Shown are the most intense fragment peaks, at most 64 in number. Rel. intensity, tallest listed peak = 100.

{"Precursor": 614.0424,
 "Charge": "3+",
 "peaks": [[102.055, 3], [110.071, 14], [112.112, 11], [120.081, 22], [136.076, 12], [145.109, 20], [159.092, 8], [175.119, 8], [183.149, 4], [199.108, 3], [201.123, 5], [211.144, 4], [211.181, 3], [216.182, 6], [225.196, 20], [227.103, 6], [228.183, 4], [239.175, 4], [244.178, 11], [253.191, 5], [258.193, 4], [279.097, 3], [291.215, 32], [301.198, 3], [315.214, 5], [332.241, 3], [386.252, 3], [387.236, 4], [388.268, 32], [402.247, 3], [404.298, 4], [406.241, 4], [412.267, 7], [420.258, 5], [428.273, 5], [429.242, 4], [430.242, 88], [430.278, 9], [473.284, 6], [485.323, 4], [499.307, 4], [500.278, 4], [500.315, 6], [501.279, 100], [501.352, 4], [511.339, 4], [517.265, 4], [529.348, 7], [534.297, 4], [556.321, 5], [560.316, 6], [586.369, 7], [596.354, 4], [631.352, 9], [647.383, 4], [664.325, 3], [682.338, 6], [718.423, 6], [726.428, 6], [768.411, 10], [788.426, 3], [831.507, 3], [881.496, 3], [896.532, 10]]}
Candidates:
1. [iTRAQ4plex]-SGPGLIGLGIIALQDK[iTRAQ4plex]: 90%
Molecular formula: C78[13C]6H146N20[15N]2O23
Theoretical neutral mass: 1839.1073 Da
Explained intensity: 16%
Order not fixed by the main ion series: S1-L5, L8-G9
Annotated peaks:
  145.109 whole tag
  291.215 y1
  406.241 y2
  534.297 y3
  556.321 b5
  586.369 y10 2+
  647.383 y4
  718.423 y5
  726.428 b7
  831.507 y6
  896.532 b9

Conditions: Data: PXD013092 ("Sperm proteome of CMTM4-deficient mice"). Taxon: Mus musculus. Proteolysis: trypsin. For these measurements the instrument was Q Exactive.